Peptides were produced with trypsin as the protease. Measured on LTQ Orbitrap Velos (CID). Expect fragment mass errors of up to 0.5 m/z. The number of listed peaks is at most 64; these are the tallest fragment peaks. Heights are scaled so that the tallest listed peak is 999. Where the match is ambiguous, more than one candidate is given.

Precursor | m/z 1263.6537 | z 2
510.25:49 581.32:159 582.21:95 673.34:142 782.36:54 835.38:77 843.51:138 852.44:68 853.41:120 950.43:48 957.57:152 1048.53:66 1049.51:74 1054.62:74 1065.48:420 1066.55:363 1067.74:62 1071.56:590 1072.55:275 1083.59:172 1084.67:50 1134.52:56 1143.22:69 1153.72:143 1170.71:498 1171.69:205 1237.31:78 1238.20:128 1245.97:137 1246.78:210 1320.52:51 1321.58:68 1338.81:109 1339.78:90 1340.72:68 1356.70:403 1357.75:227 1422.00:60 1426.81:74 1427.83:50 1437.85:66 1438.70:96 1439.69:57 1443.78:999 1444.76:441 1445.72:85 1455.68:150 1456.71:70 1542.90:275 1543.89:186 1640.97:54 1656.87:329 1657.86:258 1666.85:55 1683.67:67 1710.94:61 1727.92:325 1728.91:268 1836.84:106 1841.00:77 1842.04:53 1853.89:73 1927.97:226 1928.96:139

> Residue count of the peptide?
24 residues long.

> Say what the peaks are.
510.25: b5-H2O, 581.32: b6-H2O, 673.34: y6, 782.36: b8-NH3, 843.51: y8, 852.44: b9-H2O, 853.41: b9-NH3, 957.57: y9, 1054.62: y10-NH3, 1065.48: b11-H2O, 1071.56: y10, 1072.55: y10 iso1, 1083.59: b11, 1084.67: b11 iso1, 1153.72: y11-NH3, 1170.71: y11, 1171.69: y11 iso1, 1338.81: y12-H2O or b13-H2O, 1356.70: y12, 1357.75: y12 iso1, 1426.81: y13-NH3, 1437.85: b14-H2O, 1438.70: b14-NH3, 1439.69: b14-NH3 iso1, 1443.78: y13, 1444.76: y13 iso1, 1455.68: b14, 1456.71: b14 iso1, 1542.90: y14, 1543.89: y14 iso1, 1656.87: y15, 1657.86: y15 iso1, 1666.85: b16-NH3, 1710.94: y16-NH3, 1727.92: y16, 1728.91: y16 iso1, 1836.84: b18-NH3, 1841.00: y17, 1842.04: y17 iso1, 1853.89: b18, 1927.97: y18, 1928.96: y18 iso1

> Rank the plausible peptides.
EIGNNASLANVSWVNNGLGQIDIK
ID confidence: secure
Lower-ranked matches: none

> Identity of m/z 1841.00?
m/z 1841.00, ion y17, the last 17 residues (LANVSWVNNGLGQIDIK), charge 1+.